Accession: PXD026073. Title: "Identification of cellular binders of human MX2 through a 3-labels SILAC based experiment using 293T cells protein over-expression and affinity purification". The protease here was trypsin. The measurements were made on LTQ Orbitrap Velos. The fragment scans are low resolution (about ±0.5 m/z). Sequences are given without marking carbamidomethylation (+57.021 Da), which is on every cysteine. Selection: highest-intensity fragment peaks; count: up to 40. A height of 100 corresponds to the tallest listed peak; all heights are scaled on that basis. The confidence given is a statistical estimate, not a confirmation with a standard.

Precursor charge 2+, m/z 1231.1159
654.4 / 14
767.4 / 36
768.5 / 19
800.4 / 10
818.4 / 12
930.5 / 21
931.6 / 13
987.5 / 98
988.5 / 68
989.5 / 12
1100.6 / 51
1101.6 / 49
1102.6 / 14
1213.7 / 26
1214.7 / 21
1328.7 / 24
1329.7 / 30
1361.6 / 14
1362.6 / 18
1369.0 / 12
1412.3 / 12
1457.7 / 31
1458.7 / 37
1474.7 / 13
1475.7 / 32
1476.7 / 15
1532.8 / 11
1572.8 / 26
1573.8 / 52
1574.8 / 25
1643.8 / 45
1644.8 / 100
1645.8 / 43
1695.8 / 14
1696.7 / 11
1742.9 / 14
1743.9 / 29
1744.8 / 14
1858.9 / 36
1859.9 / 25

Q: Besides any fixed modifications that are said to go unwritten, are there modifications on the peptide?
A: Yes, it bears a heavy SILAC label on K22.

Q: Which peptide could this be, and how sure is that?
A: {"VGQTAFDVADEDILGYLEELQK(+8)": 0.99}

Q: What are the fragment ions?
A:
m/z 987.5: y8
m/z 988.5: y8 M+1
m/z 1100.6: y9
m/z 1643.8: y14
m/z 767.4: y6
m/z 1457.7: y12
m/z 1213.7: y10
m/z 1572.8: y13
m/z 1328.7: y11
m/z 1214.7: y10 M+1
m/z 930.5: y7
m/z 768.5: y6 M+1
m/z 1361.6: b13
m/z 1742.9: y15
m/z 654.4: y5
m/z 931.6: y7 M+1
m/z 1474.7: b14
m/z 818.4: b8
m/z 800.4: b8-H2O